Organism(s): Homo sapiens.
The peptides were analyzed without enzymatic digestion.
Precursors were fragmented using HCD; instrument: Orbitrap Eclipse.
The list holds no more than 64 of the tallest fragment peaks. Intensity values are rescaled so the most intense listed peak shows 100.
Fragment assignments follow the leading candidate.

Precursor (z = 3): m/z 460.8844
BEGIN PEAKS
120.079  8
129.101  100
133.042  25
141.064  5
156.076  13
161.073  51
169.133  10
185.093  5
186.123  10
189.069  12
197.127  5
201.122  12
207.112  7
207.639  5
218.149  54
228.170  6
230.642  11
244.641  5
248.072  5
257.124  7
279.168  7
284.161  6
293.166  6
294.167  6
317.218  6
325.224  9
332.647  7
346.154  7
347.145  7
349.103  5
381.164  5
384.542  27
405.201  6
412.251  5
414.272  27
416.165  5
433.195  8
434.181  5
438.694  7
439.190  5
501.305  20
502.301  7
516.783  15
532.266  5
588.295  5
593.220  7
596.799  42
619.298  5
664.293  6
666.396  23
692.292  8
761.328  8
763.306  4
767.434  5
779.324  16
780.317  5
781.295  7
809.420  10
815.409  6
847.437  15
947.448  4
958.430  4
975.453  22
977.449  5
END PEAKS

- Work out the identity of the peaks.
  218.149 is y2 +KA | 317.218 is y3 +V | 414.272 is y4 +P | 207.639 is y4²⁺ | 501.305 is y5 +S | 847.437 is y8 +SC[Carbamidomethyl]V | 516.783 is y10²⁺ +GK | 596.799 is y11²⁺ +C[Carbamidomethyl] | 189.069 is b2 +GM | 349.103 is b3 +C[Carbamidomethyl] | 201.122 is y2-NH3 | 161.073 is a2 | 284.161 is internal VSP | 325.224 is internal PVK | 346.154 is internal C[Carbamidomethyl]GK | 133.042 is C(cam) immonium

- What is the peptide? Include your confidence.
  1. GMC[Carbamidomethyl]GKSC[Carbamidomethyl]VSPVKA (prob. 99%)

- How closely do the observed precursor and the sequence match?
  Calculation gives m/z 460.8859, hence an error of -3.3 ppm.

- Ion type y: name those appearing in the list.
  y2, y3, y4, y5, y8, y10 and y11.

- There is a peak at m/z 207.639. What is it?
  The peak at m/z 207.639 is the ion y4²⁺, which here means the last 4 residues (PVKA), charge 2+.